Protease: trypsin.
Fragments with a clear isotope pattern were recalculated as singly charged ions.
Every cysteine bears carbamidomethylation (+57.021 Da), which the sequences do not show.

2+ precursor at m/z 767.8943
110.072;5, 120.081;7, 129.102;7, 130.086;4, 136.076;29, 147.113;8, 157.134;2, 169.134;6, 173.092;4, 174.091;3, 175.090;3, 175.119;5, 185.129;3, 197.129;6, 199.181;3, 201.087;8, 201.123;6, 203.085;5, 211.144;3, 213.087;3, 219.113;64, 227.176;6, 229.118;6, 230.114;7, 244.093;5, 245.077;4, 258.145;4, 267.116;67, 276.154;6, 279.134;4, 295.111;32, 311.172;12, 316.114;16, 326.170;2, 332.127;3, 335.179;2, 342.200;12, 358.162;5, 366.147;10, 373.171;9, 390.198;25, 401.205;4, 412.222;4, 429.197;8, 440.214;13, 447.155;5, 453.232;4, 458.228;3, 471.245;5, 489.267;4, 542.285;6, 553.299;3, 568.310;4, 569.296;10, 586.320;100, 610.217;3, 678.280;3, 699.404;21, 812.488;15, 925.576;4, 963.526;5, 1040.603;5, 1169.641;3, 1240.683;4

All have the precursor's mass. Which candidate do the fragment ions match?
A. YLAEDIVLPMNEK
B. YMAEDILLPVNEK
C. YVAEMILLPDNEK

It's B: YMAEDILLPVNEK. Matched b and y ion counts: 3 for A, 14 for B and 3 for C.

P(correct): 0.99
Fragment assignments:
129.102 → y1-18
130.086 → y1-17
136.076 → imm. Y
147.113 → y1
169.134 → internal-PV-28
173.092 → internal-AE-28
175.090 → internal-MA-28
197.129 → internal-PV
199.181 → internal-IL-28
201.087 → internal-AE
201.123 → internal-DI-28
203.085 → internal-MA
211.144 → internal-LP
227.176 → internal-IL
229.118 → internal-DI
244.093 → internal-NE
245.077 → internal-ED
258.145 → y2-18
267.116 → a2
276.154 → y2
295.111 → b2
311.172 → internal-PVN
316.114 → internal-AED
332.127 → internal-MAE
342.200 → internal-DIL
358.162 → internal-EDI
366.147 → b3
373.171 → y3-17
390.198 → y3
429.197 → internal-AEDI
440.214 → internal-PVNE
447.155 → internal-MAED
471.245 → internal-EDIL
489.267 → y4
568.310 → y5-18
569.296 → y5-17
586.320 → y5
610.217 → b5
699.404 → y6
812.488 → y7
925.576 → y8
1040.603 → y9
1169.641 → y10
1240.683 → y11